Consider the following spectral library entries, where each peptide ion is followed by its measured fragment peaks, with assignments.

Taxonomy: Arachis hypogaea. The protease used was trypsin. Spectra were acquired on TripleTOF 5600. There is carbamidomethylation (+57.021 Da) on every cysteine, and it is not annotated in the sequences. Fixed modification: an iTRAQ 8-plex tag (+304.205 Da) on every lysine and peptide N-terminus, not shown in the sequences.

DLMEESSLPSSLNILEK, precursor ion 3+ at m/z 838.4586
132.084/20
136.076/33
138.038/24
141.100/30
143.106/23
145.102/27
147.111/23
159.104/18
163.108/18
175.125/25
185.096/25
201.125/24
201.182/81
203.184/31
213.091/20
219.195/60
221.192/21
254.112/35
259.095/55
270.112/24
319.175/30
340.175/20
369.217/16
418.298/18
420.237/100 <b1>
451.323/80 <y1>
481.241/17
499.244/25
521.287/15
529.280/18
533.298/20
533.321/99 <b2>
562.349/24 <y2-H2O>
580.336/17
580.362/41 <y2>
602.347/22
612.338/19 <internal PSSLNI>
664.350/38
664.378/55
682.362/20
693.448/49 <y3>
715.430/17
793.397/64 <b4>
795.433/17
806.509/19
878.536/16
922.419/24
922.465/28 <b5>
992.471/17
997.502/17
1009.450/24
1009.505/20
1060.505/16
1078.489/30
1078.510/50 <b7-H2O>
1096.519/19 <b7>
1181.608/18 <a8>
1191.582/17 <b8-H2O>
1191.621/21
1209.569/29
1209.595/31 <b8>
1209.649/17
1304.786/20 <y9>
1413.723/18
Reliability: 0.99